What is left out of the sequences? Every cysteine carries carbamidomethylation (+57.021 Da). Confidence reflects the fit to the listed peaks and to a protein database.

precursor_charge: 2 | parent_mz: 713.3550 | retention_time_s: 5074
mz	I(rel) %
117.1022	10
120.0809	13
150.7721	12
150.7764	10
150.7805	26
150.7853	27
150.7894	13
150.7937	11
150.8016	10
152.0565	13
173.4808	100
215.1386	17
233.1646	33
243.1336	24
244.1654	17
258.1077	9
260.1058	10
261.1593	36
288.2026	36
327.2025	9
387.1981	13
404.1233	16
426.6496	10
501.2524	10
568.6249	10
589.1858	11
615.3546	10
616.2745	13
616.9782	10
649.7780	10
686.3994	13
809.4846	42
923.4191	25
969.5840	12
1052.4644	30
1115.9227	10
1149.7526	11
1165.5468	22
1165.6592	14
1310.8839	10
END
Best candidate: LFLEQDNYDIR [90%]
Modifications: none | Chemical formula: C64H96N16O21 | Mass error: +1.3 ppm | Share of listed intensity explained: 27% | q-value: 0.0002 | Source protein: Uncharacterized protein (CHLRE_09g393350v5, A8IZU4) | Taxon: Chlamydomonas reinhardtii | Neutral mass: 1424.695 Da
Fragment matches: 120.08 = immonium F; 233.16 = a(2); 261.16 = b(2); 288.20 = y(2); 923.42 = y(7); 1052.46 = y(8); 1165.55 = y(9)

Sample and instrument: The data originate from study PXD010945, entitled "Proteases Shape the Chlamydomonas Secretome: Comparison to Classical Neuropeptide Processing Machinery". The sample under study is from Chlamydomonas reinhardtii. Conditions of this sample: material: soluble secretome of mating gametes; extract: SDS-PAGE gel slice, tryptic digest. The digest was prepared with trypsin. Recorded with HCD fragmentation (instrument: Orbitrap Fusion).